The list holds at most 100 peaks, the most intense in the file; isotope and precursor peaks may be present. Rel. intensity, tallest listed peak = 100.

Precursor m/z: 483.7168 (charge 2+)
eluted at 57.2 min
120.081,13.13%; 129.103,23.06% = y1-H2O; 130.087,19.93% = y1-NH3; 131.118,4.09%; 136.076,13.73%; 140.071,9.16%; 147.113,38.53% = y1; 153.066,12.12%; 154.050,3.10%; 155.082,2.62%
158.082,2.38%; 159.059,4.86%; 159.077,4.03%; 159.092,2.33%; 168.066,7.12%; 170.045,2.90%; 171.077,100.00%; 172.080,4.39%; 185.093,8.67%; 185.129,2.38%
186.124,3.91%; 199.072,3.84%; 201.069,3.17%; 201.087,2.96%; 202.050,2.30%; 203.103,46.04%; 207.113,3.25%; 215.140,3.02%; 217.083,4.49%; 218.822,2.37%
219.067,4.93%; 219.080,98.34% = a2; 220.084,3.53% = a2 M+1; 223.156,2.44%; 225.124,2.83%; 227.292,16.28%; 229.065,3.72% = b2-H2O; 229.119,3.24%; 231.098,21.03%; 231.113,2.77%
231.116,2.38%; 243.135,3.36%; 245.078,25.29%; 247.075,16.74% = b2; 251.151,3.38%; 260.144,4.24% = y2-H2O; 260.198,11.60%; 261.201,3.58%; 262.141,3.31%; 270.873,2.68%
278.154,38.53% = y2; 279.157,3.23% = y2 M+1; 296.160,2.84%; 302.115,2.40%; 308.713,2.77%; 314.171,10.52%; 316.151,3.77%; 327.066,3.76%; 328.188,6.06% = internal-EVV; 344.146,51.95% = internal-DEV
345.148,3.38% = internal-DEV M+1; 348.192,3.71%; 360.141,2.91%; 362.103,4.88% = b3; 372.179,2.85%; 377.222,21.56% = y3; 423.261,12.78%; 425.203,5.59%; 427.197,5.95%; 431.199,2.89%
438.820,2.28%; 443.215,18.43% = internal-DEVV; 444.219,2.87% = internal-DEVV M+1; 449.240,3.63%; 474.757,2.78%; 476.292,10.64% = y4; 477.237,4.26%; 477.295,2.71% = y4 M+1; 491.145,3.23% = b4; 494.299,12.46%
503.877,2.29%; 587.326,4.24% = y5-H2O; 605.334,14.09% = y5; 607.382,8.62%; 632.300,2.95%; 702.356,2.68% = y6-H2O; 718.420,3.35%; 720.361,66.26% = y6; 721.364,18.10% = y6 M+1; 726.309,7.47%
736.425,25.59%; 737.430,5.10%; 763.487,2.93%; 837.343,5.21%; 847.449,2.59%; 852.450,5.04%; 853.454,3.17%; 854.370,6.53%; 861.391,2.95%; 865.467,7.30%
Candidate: DMDEVVMK, probability 99%
Modifications: none; Formula: C39H67N9O15S2; Calculated mass: 965.4198 Da; Residues the ladder does not order: D1-M2

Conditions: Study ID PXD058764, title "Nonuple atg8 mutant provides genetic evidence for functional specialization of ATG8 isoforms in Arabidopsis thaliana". The material is from Arabidopsis thaliana. Conditions of this sample: strain: Col-0; material: seedlings, 7-day-old; extract: streptavidin pull-down of biotinylated proteins, on-bead trypsin digest. Digested with trypsin. The fragmentation method was HCD, and the measurements were made on Orbitrap Exploris 480.